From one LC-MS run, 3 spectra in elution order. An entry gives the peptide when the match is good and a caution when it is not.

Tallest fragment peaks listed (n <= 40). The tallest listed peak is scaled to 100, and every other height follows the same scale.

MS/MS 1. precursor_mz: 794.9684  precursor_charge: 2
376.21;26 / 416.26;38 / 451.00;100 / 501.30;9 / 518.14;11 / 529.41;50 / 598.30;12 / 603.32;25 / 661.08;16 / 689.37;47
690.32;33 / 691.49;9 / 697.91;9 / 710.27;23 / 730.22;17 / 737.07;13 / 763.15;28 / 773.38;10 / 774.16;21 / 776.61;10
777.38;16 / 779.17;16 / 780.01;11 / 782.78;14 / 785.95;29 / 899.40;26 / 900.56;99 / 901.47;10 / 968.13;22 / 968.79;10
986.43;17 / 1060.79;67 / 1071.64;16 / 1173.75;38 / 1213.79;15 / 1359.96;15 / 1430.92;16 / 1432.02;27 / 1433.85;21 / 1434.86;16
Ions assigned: y1 at 376.21, y3 at 603.32, y6 at 900.56, y6++ at 451.00, y7 at 1060.79, y8 at 1173.75, b1 at 416.26, b2 at 529.41, b3 at 689.37, b5 at 899.40, b6 at 986.43, b8 at 1213.79, a2 at 501.30, precursor-H2O++ at 785.95, y6 M+1 at 901.47
Peptide call: [+229.1629]-WLC[+57.0215]PLSGK[+42.0106]K[+229.1629]
Match confidence: confident
Elemental formula: C68[13C]8H123N15[15N]2O17S | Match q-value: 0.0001 | Organism: Homo sapiens

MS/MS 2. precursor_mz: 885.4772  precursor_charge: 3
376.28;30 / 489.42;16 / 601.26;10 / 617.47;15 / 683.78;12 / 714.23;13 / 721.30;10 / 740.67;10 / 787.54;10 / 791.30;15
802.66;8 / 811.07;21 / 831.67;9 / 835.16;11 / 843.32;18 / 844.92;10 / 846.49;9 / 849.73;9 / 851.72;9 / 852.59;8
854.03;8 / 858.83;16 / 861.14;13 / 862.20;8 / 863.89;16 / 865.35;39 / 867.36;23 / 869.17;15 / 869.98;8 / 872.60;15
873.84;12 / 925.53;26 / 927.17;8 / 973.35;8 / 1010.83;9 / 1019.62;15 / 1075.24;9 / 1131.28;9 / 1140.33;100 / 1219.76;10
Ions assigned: y1 at 376.28, y2 at 489.42, y3 at 617.47, y4 at 787.54, y5 at 858.83, b5 at 721.30, b10 at 1219.76, b12++ at 740.67, b13++ at 791.30, b19++ at 1140.33, b16-H2O++ at 925.53, b19-H2O++ at 1131.28, b11++ or y16+++ at 683.78, b8 or b17++ at 1019.62
Peptide call: [+229.1629]-MSASDPNSSIFLTDTAK[+42.0106]QIK[+229.1629]
Match confidence: fairly confident
Elemental formula: C110[13C]8H194N26[15N]2O38S | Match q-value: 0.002 | Organism: Homo sapiens

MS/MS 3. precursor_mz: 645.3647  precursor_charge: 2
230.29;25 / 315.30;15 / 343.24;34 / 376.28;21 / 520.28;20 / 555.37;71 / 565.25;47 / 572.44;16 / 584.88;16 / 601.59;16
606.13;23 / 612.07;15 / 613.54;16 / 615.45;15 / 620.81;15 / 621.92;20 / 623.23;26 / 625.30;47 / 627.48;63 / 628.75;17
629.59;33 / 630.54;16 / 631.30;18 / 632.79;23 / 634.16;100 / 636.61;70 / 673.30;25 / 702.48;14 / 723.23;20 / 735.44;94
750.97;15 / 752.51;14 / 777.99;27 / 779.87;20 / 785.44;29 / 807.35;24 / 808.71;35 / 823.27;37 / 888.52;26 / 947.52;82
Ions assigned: no ion series assigned
Peptide call: unidentified

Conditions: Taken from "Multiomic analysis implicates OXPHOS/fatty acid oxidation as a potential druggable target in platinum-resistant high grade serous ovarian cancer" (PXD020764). Sampled organism(s): Homo sapiens. Cell lysates digested, acetyl-lysine peptides enriched with an antibody, TMT-10plex labelled with a pooled bridge channel, analysed by LC-MS/MS on an Orbitrap Fusion. Conditions of this sample: material: cells; health: high grade serous ovarian cancer; extract: acetyl-lysine peptide enrichment (acetylome); multiplexed conditions: cell line pairs (platinum-sensitive and resistant), carboplatin 8 h, 24 h or vehicle, plus bridge channel. Digest: trypsin. Fragmentation was carried out by CID, with Orbitrap Fusion as the instrument. Low-resolution MS/MS; allow 0.5 m/z on fragment masses.